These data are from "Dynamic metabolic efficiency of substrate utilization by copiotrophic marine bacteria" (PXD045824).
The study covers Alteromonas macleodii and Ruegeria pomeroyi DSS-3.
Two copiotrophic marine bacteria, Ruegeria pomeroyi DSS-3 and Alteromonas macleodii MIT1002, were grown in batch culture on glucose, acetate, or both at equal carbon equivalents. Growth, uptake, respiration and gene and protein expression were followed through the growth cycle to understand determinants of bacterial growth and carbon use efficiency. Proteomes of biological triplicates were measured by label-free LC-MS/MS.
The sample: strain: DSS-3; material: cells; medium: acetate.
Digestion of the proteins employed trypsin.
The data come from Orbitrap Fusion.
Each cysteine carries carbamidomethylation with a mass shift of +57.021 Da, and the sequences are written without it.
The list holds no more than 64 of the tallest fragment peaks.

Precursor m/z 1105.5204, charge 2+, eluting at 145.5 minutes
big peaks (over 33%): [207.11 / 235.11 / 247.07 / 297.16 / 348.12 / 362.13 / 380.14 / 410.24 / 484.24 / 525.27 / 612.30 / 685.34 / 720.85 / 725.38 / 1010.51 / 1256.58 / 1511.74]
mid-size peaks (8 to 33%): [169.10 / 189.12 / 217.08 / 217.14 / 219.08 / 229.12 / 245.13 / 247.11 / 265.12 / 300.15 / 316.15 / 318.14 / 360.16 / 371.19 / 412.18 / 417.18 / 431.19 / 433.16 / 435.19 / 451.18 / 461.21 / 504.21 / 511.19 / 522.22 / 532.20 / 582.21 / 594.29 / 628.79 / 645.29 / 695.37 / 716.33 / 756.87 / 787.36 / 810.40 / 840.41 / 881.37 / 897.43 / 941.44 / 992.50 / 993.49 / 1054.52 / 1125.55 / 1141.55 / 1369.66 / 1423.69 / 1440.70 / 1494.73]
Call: LSDPAQLDGLMDLAAYTDMIG
Chance of being right: 99%
PTMs: none
Calculated monoisotopic mass: 2209.0283 Da
Share of listed intensity explained: 62%
Bonds covered: 14 of 20
Organism: Ruegeria pomeroyi
Residues the ladder does not order: L1-D3, P4-A5, Y16-T17, D18-M19, I20-G21
Matched peaks: 189.12 (y2), 297.16 (internal-PAQ), 300.15 (internal-DLA), 316.15 (b3), 348.12 (internal-TDM), 360.16 (internal-LMD), 362.13 (internal-YTD-H2O), 371.19 (internal-DLAA), 380.14 (internal-YTD), 410.24 (internal-PAQL), 412.18 (internal-DPAQ), 417.18 (y4-H2O), 431.19 (internal-MDLA), 435.19 (y4), 451.18 (internal-AYTD), 461.21 (internal-TDMI), 484.24 (b5), 511.19 (internal-YTDM), 525.27 (internal-PAQLD), 594.29 (b6-H2O), 612.30 (b6), 725.38 (b7), 840.41 (b8), 897.43 (b9), 992.50 (b10-H2O), 993.49 (b10-NH3), 1010.51 (b10), 1141.55 (b11), 1256.58 (b12), 1369.66 (b13), 1440.70 (b14), 1511.74 (b15)